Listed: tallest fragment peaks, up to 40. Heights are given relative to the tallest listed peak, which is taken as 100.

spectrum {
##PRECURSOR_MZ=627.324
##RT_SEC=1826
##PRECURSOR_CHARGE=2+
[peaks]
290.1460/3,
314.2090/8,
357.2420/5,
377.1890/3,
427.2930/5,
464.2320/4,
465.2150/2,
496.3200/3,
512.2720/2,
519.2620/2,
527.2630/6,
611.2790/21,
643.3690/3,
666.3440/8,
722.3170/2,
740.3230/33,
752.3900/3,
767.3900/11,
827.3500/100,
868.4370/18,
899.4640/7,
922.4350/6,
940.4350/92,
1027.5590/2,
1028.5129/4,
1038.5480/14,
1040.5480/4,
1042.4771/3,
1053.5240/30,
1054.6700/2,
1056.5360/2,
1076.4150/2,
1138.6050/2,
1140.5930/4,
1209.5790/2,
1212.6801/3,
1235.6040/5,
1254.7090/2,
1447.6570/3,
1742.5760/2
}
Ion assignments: 290.1460 is y2, 611.2790 is y5, 740.3230 is y6, 827.3500 is y7, 940.4350 is y8, 1053.5240 is y9, 527.2630 is y9^2+, 314.2090 is b3, 427.2930 is b4, 643.3690 is b6, 722.3170 is y6-H2O, 922.4350 is y8-H2O, 496.3200 is b5-H2O
Proposed sequence: SLILSEFSSDR
Estimated probability: 99%
PTMs: none
Chemical formula: C54H88N14O20
Backbone bonds with an ion: 6 of 10
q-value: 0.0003
Probably mixed in: LTGITTYLADGK, charge 2, m/z 626.84; its peaks: 666.3440 is y6, 767.3900 is y7, 868.4370 is y8, 1038.5480 is y10

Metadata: The sample analysed here came from Phytophthora nicotianae. The sample: material: zoospore cell body membrane fraction; time: zoospore stage; medium: V8 liquid medium, then 2% water agar for 7 days, zoospores released in water; extract: membrane-enriched (Mem-PER), SDS-PAGE gel band in-gel tryptic digest. Proteolysis: trypsin. Instrument | timsTOF Pro.